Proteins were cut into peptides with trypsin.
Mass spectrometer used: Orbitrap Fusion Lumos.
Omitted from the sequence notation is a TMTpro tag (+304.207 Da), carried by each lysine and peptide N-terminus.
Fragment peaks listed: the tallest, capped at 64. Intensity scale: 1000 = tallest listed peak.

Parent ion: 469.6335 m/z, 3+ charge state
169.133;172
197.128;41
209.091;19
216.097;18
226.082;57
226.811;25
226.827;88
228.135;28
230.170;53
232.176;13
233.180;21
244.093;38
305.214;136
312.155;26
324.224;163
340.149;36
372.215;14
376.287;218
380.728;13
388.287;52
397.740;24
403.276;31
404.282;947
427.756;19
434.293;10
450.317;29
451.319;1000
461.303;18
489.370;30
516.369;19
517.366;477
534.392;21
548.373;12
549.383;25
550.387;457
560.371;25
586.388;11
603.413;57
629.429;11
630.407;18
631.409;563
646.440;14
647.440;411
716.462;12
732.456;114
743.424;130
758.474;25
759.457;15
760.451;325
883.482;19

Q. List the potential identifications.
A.
* VINEPVK (99%)

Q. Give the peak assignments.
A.
- PV-CO internal, 169.133
- PV internal, 197.128
- NE-CO internal, 216.097
- NE-H2O internal, 226.082
- IN internal, 228.135
- NE internal, 244.093
- intact tag, 305.214
- y3++, 324.224
- a1+, 376.287
- b1+, 404.282
- y1-NH3+, 434.293
- y1+, 451.319
- a2+, 489.370
- b2+, 517.366
- y2+, 550.387
- a3+, 603.413
- y3-H2O+, 629.429
- y3-NH3+, 630.407
- b3+, 631.409
- y3+, 647.440
- a4+, 732.456
- b4-NH3+, 743.424
- y4-H2O+, 758.474
- y4-NH3+, 759.457
- b4+, 760.451

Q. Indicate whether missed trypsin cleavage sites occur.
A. Missed sites: 0.